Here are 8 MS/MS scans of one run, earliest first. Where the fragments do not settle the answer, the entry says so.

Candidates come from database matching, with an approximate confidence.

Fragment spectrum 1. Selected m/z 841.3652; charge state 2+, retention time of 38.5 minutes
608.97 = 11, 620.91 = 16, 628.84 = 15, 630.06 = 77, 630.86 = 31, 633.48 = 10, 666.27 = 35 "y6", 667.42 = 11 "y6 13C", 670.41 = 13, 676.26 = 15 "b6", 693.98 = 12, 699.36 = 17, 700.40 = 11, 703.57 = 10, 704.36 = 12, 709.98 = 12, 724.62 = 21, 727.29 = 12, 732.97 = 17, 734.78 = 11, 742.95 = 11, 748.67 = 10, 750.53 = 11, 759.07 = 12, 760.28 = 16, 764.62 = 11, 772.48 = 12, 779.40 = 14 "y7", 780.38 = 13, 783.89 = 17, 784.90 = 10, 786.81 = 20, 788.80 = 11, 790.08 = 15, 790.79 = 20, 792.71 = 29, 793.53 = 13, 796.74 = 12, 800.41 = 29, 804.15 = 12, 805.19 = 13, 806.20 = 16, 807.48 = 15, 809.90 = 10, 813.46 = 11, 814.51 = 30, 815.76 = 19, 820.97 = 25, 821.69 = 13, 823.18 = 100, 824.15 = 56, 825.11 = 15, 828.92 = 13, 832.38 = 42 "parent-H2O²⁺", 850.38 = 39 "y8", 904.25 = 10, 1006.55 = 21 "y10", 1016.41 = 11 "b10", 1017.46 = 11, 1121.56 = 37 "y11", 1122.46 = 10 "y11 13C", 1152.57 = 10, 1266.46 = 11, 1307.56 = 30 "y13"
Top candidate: C(cam)DVGEN(deam)GVAIDSTDTK (confidence 0.99)

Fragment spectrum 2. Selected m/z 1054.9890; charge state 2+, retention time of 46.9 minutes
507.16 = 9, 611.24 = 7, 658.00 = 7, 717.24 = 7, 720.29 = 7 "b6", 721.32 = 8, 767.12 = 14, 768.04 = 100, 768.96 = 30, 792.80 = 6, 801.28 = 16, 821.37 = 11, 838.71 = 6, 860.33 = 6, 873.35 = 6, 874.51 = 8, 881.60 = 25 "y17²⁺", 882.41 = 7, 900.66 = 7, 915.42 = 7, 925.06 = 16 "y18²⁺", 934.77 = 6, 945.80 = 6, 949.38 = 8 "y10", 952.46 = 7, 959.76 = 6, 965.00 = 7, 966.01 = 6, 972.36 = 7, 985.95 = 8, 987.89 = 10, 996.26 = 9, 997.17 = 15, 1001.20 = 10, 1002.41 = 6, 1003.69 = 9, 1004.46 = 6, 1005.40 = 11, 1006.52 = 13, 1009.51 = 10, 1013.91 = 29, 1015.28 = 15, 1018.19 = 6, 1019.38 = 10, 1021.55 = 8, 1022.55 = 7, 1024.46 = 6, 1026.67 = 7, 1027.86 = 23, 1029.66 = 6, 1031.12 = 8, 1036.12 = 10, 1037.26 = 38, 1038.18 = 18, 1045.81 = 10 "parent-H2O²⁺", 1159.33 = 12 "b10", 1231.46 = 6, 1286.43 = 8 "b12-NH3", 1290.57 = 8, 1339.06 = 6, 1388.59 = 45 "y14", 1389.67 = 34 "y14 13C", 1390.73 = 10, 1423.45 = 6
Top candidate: VC(cam)SPYLPENVSGGTSAANER at M+1 (confidence 0.50)

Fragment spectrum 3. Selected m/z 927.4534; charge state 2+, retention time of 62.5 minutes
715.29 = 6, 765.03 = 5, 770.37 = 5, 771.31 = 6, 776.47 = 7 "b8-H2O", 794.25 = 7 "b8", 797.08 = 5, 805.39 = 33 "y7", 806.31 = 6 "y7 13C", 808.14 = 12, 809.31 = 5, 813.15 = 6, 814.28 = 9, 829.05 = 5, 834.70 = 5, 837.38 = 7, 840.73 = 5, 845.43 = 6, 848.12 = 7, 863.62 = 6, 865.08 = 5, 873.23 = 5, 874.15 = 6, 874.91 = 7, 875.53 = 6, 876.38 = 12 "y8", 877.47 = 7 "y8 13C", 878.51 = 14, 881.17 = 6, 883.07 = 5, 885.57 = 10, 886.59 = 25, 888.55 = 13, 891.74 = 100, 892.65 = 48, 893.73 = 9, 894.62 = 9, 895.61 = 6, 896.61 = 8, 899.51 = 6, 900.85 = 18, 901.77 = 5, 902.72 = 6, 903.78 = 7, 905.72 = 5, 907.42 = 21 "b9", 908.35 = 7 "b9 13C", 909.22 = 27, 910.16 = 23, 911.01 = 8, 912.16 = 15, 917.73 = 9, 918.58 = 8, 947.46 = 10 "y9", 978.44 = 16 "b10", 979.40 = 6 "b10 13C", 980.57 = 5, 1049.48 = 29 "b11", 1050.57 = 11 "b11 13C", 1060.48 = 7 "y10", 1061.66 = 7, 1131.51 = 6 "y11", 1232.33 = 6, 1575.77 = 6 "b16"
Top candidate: GHNDVVTAIAAPIDNSPY (confidence 0.90)

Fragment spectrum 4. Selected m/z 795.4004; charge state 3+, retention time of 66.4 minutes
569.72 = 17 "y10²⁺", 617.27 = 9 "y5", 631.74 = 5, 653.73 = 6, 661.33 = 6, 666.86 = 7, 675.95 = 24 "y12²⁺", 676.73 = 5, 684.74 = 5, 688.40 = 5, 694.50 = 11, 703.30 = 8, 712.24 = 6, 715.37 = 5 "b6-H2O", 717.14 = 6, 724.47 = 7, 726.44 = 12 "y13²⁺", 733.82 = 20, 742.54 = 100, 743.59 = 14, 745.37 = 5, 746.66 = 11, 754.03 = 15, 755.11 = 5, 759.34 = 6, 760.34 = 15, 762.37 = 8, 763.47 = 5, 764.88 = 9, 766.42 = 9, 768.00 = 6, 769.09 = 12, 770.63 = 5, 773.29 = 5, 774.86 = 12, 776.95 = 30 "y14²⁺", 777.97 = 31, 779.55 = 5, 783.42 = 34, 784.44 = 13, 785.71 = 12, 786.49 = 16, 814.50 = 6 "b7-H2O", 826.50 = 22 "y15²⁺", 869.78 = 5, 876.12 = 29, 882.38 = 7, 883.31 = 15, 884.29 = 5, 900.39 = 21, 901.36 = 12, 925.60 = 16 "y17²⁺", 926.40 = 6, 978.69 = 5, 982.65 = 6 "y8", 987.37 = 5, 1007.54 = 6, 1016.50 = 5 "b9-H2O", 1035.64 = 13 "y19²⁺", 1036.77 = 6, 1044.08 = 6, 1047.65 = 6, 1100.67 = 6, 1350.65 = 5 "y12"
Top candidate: QWGYVVVTTPN(deam)GVLDHEEAIR (confidence 0.95)

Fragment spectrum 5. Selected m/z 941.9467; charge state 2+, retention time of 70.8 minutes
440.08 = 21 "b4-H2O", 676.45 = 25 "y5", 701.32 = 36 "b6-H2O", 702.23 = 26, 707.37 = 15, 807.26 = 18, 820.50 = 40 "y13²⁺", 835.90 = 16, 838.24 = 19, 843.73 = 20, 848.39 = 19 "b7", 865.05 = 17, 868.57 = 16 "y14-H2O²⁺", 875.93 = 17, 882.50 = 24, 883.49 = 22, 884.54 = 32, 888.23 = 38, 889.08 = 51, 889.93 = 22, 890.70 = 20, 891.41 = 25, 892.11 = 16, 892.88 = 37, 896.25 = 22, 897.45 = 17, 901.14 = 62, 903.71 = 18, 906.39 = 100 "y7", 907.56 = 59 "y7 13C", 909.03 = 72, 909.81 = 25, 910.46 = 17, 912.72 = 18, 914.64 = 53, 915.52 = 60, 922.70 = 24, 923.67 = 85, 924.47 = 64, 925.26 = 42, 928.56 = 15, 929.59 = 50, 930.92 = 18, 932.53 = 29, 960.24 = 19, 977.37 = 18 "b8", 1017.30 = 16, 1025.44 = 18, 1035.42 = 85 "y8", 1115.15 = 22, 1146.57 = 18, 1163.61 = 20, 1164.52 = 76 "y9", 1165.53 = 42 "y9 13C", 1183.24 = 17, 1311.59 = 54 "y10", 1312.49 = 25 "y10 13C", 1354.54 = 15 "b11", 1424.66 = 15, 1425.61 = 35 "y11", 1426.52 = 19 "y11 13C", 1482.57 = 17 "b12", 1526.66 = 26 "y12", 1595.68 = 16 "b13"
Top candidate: ENITNFEEN(deam)DFQILR (confidence 0.95)

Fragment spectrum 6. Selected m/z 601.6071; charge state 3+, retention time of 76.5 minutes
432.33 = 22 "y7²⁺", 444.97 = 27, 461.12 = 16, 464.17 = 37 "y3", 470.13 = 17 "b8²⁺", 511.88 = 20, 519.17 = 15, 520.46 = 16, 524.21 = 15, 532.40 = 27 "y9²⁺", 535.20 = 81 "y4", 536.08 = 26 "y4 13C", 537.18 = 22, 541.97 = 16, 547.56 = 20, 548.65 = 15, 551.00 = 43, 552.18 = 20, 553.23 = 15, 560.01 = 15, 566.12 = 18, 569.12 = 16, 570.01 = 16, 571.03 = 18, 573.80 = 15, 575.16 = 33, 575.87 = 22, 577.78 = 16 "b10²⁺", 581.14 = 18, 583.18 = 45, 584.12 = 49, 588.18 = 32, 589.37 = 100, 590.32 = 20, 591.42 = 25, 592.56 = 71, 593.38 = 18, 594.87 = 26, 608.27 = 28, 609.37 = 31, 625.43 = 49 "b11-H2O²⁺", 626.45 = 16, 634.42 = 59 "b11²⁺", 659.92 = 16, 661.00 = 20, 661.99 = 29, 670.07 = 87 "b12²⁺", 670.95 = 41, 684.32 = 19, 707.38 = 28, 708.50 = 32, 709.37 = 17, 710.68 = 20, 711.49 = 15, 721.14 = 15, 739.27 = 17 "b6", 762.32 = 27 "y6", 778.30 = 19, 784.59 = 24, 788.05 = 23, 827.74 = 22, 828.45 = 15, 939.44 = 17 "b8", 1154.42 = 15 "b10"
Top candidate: EDAFFETVTNLAC(cam)ER at M+1 (confidence 0.99)

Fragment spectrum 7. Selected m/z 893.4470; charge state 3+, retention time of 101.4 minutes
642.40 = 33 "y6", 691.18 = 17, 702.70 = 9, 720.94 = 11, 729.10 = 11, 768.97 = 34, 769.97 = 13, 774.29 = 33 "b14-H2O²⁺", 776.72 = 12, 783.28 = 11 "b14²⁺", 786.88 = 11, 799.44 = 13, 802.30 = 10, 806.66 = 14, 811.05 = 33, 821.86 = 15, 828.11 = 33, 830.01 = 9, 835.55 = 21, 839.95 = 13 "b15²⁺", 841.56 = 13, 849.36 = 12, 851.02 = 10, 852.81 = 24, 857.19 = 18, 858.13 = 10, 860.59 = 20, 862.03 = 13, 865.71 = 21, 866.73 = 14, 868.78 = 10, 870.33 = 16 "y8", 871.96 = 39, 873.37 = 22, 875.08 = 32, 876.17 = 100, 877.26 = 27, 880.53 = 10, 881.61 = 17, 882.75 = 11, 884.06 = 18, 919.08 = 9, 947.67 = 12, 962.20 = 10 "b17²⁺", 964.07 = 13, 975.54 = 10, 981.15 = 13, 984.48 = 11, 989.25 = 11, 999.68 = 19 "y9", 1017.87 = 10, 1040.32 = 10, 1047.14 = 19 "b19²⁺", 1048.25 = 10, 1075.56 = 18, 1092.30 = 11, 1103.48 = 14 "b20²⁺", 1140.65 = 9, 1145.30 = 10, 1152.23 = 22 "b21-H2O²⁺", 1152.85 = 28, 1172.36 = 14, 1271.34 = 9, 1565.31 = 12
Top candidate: TEDLENGC(cam)LLYGSLLEDIGIDLPK at M+1 (confidence 0.90)

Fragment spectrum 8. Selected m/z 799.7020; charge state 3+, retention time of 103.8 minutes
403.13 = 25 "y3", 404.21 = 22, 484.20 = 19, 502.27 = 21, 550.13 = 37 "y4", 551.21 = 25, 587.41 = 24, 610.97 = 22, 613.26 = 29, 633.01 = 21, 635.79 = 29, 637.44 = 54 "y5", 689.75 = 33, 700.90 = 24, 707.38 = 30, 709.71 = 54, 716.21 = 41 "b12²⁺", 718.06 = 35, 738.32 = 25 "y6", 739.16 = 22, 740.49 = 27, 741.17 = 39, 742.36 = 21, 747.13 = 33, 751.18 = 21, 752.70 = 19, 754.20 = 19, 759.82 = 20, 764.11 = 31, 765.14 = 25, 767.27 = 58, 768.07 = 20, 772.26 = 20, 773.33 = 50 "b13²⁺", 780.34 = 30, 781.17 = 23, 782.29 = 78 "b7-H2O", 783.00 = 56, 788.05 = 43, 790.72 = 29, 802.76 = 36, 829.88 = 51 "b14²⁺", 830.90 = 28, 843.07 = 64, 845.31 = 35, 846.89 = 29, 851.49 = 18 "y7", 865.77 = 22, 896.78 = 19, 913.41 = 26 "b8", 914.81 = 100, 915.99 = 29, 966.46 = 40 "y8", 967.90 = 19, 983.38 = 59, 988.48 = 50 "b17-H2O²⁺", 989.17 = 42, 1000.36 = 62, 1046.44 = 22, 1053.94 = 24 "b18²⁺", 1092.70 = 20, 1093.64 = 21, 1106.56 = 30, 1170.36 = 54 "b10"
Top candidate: VNDDDQLLQEMEDLTSFIDR at M+1 (confidence 0.90)

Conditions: Only two runs are present: one labelled as a control and one labelled 'PDSSalt', probably a salt treatment or a different sample type. The proteins had been digested by trypsin. Dissociation method: CID. Expect fragment mass errors of up to 0.5 m/z.